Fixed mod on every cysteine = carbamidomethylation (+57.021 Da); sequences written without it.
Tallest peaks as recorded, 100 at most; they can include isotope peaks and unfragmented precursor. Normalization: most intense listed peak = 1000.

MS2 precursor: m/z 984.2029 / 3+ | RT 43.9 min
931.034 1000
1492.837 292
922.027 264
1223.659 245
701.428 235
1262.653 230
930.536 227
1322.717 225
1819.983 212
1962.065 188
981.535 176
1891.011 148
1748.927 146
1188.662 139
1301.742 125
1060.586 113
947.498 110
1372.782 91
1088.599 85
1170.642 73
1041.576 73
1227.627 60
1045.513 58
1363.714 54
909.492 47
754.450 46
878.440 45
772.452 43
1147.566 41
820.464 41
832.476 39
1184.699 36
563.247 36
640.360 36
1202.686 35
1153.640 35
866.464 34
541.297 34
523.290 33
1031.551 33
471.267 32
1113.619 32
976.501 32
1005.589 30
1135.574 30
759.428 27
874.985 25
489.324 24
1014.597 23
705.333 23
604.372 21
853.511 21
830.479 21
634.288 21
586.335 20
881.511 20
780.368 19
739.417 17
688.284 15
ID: LLTVADYNVAAAQQGIVYIDEVDKITK, 0.90
Chemical formula: C133H216N32O43; Theoretical neutral mass: 2949.5699 Da; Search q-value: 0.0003; Observed mass: 2949.587 Da; Stretches of unproven order: L1-V4, A5-V9, G15-I16, E21-V22, D23-K27
Matched peaks: y13 = 1492.837, y10 = 1223.659, y23 2+ = 1262.653, y11 = 1322.717, y16 = 1819.983, y18 = 1962.065, y18 2+ = 981.535, b18 = 1891.011, y15 = 1748.927, b10 = 1060.586, y8 = 947.498, y7 = 832.476, y15-NH3 2+ = 866.464, b11-H2O = 1113.619, y15 2+ = 874.985, y5 = 604.372

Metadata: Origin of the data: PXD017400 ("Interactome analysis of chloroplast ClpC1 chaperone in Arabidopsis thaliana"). The analysed material came from Arabidopsis thaliana. Conditions of this sample: material: rosette leaf, StrepTactin affinity eluate. The enzyme used for digestion was trypsin. The mass spectrometer used for acquisition was Q Exactive.